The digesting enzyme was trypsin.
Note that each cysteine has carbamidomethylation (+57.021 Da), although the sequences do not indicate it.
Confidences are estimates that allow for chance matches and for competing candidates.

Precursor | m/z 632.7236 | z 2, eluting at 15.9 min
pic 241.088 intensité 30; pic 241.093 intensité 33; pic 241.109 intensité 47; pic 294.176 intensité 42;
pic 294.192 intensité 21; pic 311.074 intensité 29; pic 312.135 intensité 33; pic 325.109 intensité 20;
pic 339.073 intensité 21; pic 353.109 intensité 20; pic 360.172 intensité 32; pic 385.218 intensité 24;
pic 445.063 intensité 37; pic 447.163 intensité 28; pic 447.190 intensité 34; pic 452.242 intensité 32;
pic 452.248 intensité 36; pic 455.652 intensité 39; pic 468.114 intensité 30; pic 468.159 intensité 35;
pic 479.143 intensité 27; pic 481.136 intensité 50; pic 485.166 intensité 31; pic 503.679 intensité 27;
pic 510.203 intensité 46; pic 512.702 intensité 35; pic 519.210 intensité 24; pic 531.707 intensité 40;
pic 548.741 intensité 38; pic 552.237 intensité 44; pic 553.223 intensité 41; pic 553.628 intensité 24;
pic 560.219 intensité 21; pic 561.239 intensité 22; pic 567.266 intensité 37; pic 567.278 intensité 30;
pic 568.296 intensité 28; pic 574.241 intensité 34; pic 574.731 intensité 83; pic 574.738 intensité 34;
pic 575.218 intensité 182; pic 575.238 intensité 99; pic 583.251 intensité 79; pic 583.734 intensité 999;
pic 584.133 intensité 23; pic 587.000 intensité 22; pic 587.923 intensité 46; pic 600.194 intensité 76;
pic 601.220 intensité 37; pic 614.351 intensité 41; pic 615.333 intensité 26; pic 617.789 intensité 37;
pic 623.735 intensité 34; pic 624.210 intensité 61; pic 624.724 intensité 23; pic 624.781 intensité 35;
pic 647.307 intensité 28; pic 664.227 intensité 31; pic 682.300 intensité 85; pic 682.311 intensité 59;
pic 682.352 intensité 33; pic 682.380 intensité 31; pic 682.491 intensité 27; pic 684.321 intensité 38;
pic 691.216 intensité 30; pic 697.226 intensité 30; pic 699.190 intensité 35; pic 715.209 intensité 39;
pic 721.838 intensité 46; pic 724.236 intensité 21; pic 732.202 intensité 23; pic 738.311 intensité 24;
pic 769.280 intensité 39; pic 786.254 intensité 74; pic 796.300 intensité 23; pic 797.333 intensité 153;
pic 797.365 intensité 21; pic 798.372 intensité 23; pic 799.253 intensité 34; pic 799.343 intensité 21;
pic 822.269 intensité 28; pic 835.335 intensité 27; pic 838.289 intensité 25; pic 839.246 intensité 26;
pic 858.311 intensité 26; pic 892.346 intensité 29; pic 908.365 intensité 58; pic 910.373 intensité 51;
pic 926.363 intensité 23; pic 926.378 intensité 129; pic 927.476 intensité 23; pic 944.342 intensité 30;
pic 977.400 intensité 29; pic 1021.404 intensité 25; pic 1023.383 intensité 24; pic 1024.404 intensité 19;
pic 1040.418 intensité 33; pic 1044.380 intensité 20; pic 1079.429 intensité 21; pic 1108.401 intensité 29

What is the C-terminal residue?
It is lysine (K).

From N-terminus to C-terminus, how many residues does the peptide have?
Length: 11 residues.

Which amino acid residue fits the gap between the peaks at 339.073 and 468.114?
The spacing comes out at 129.041. That corresponds to glutamate (E), residue mass 129.043.

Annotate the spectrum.
583.734 is precursor-H3PO4++ | 797.333 is y7 | 926.378 is y8 | 682.300 is y6 | 600.194 is b6-H3PO4 | 786.254 is b8-H3PO4 | 624.210 is precursor-NH3++ | 908.365 is y8-H2O | 294.176 is y2 | 715.209 is b7-H3PO4 | 452.248 is y4 | 241.093 is b3-H3PO4 | 1040.418 is y9 | 485.166 is b5-H3PO4 | 567.278 is y5 | 468.114 is b4 | 311.074 is a3 | 1023.383 is y9-NH3 | 339.073 is b3 | 1079.429 is y10-H2O

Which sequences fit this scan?
* S[Phospho]GNEDDDASFK: 0.99

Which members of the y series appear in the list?
y2, y4, y5, y6, y7, y8 and y9.

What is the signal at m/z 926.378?
It is y8 at m/z 926.378: the last 8 residues (EDDDASFK), charge 1+.

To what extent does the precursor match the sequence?
Calculated m/z 632.7219 implies an error of +2.7 ppm.

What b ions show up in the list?
b3 and b4.